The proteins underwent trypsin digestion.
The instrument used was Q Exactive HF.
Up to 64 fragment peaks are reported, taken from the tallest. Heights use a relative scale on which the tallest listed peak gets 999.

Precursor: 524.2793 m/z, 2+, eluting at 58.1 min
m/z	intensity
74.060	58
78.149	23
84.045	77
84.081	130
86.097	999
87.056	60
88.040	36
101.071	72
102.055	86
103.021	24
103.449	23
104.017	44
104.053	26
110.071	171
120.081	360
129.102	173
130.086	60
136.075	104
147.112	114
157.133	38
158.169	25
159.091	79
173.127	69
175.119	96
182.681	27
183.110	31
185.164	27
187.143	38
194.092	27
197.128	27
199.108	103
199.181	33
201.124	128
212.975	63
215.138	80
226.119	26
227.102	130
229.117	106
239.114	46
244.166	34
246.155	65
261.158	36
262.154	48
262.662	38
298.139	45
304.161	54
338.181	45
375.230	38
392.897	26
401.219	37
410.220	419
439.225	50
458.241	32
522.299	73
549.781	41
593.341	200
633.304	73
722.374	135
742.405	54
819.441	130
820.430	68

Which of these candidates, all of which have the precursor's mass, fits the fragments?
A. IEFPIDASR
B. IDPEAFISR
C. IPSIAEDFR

It's B: IDPEAFISR.

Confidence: 99%
Fragment assignments: immonium E-H2O 84.045 | immonium L/I 86.097 | immonium D 88.040 | immonium E 102.055 | immonium F 120.081 | y(1) 175.119 | PE-CO internal 199.108 | a(2) 201.124 | PE internal 227.102 | b(2) 229.117 | FI internal 261.158 | y(2) 262.154 | PEA internal 298.139 | y(3) 375.230 | y(7)-H2O^2 401.219 | y(7)^2 410.220 | y(4) 522.299 | y(5) 593.341 | y(6) 722.374 | y(7) 819.441